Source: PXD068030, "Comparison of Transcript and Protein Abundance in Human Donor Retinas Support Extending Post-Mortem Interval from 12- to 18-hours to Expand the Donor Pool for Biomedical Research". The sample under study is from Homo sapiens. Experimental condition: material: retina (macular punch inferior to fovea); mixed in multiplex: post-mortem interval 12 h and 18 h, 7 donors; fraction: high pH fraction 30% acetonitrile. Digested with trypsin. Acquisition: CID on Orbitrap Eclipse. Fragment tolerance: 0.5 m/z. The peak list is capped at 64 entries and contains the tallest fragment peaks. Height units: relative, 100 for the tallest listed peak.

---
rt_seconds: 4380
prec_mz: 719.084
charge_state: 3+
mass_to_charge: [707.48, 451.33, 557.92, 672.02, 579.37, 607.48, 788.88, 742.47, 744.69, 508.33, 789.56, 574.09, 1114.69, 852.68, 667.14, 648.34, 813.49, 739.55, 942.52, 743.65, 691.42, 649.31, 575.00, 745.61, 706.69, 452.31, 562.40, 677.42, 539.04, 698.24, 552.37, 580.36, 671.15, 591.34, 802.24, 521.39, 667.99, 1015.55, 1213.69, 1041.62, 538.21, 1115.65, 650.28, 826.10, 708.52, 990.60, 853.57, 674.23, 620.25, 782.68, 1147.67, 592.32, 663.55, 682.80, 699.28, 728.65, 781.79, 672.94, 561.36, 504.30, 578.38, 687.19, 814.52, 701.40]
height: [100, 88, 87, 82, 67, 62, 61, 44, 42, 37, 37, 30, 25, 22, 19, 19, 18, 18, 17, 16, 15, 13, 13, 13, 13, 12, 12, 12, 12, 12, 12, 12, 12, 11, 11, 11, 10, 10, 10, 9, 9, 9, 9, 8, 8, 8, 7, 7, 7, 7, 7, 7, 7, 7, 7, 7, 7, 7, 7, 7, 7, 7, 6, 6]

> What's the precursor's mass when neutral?
2154.230 Da, found by subtracting 1.00728 from the m/z and multiplying the difference by 3.

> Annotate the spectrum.
y1+ (451.33); y2+ (579.37); y3+ (742.47); y4+ (813.49); y5+ (942.52); y6+ (1041.62); y6++ (521.39); b7+ (1015.55); b7++ (508.33); b8+ (1114.69); b8++ (557.92); b9+ (1213.69); b9++ (607.48); b10++ (672.02); b11++ (707.48); b12++ (788.88); y1+ isotope (452.31); y2+ isotope (580.36); y3+ isotope (743.65); y4+ isotope (814.52); b8+ isotope (1115.65)

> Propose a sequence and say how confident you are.
[TMTpro]-AANLNNLVVEAYQK[TMTpro]
Confidence: very strong, 99%
Other contenders: -

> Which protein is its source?
Integrin beta-8 (ITGB8, P26012), residues 370 to 383.

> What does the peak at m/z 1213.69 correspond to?
m/z: 1213.69 | Ion: b9+ | Description: the first 9 residues (AANLNNLVV), charge 1+